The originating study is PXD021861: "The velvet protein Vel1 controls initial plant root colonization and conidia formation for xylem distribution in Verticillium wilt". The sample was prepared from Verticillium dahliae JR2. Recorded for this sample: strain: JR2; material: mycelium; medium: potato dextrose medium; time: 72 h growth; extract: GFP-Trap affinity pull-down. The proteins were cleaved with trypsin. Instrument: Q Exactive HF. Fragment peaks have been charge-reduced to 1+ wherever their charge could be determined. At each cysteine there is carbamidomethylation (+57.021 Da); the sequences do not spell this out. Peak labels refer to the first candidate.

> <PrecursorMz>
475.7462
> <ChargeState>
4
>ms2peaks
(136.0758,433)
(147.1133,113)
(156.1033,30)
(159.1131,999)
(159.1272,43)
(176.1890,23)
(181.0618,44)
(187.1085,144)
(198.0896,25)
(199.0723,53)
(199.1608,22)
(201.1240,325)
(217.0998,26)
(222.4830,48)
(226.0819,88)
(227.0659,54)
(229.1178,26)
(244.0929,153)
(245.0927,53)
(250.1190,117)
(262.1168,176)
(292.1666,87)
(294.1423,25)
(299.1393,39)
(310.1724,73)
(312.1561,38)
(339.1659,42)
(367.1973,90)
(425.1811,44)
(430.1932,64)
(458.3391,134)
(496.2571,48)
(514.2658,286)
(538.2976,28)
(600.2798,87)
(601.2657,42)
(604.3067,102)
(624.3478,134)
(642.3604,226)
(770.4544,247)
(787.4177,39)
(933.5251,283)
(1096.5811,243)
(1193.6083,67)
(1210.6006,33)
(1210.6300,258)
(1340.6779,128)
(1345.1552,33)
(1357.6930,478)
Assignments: 136.0758 -> immonium Y, 147.1133 -> y1, 159.1131 -> a2, 187.1085 -> b2, 201.1240 -> internal DI-28, 229.1178 -> internal DI, 244.0929 -> internal QD, 262.1168 -> internal FN, 292.1666 -> y2-18, 310.1724 -> y2, 367.1973 -> y3, 425.1811 -> internal FNY, 430.1932 -> b4, 496.2571 -> y4-18, 514.2658 -> y4, 642.3604 -> y5, 770.4544 -> y6, 933.5251 -> y7, 1096.5811 -> y8, 1193.6083 -> y9-17, 1210.6300 -> y9, 1340.6779 -> y10-17, 1357.6930 -> y10
Best candidate: SVQDIFNYYKKFGYK - very strong, 99%
Formula: C92H130N20O24; Monoisotopic mass: 1898.9567 Da; Error: -0.5 ppm; Bond coverage: 12 of 14; Protein: Transaldolase (BJF96_g5255, A0A444RSW9); Species: Verticillium dahliae